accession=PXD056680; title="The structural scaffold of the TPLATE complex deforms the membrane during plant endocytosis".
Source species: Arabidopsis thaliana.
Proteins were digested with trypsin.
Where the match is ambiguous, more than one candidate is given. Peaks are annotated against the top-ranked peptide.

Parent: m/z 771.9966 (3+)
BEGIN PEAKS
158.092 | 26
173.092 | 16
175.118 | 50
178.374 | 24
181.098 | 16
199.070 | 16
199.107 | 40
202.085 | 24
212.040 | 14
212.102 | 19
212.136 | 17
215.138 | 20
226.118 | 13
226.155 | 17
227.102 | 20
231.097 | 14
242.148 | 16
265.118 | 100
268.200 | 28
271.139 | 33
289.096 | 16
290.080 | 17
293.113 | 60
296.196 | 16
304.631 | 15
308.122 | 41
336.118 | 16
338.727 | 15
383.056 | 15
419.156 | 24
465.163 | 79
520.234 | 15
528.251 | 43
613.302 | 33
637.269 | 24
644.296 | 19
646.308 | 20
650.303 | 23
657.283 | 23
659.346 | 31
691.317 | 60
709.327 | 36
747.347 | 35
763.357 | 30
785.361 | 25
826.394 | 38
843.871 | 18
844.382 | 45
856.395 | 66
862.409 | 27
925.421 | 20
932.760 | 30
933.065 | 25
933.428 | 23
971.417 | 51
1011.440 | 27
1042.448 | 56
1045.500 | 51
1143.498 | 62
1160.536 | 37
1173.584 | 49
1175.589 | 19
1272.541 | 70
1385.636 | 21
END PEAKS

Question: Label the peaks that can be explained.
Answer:
y1 +R 175.12
y4 +SHE 528.25
y5 +E 657.28
y6 +Q 785.36
y7 +A 856.40
y8 +D 971.42
y10 +TA 1143.50
y12 +IE 1385.64
y15²⁺ +TAE 843.87
y16²⁺ +Y 925.42
y17²⁺ +D(cam) 1011.44
b2 +YE 293.11
b3 +D(cam) 465.16
b8 1042.45
b10 +ET 1272.54
y1-NH3 158.09
a2 265.12
internal-TA 173.09
internal-ET 231.10
internal-D(cam)Y-CO 308.12
internal-D(cam)Y 336.12

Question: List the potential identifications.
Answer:
  YED(cam)YTAEIETADAQESHER, 85%